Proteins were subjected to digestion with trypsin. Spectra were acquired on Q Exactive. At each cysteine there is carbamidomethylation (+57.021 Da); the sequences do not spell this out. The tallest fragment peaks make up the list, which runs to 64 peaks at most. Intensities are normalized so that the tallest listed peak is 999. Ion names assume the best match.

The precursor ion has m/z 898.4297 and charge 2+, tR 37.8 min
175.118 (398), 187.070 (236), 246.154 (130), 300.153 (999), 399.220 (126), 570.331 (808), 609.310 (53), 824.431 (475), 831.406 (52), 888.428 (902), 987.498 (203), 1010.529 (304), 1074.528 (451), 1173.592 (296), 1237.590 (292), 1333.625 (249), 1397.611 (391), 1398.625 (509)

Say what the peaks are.
* 175.12 = y1 +R
* 246.15 = y2 +A
* 570.33 = y6
* 831.41 = y8 +NM[+15.9949]
* 888.43 = y9 +G
* 987.50 = y10 +V
* 1074.53 = y11 +S
* 1237.59 = y12 +Y
* 1397.61 = y13 +C
* 187.07 = b2 +GE
* 300.15 = b3 +L
* 399.22 = b4 +V
* 824.43 = y9-CH4SO
* 1010.53 = y11-CH4SO
* 1173.59 = y12-CH4SO
* 1333.63 = y13-CH4SO
* 1398.63 = y13 M+1

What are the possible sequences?
1. GELVCYSVGNM[+15.9949]PGAVAR (prob. 99%)

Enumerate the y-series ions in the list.
y1, y2, y6, y8, y9, y10, y11, y12 and y13.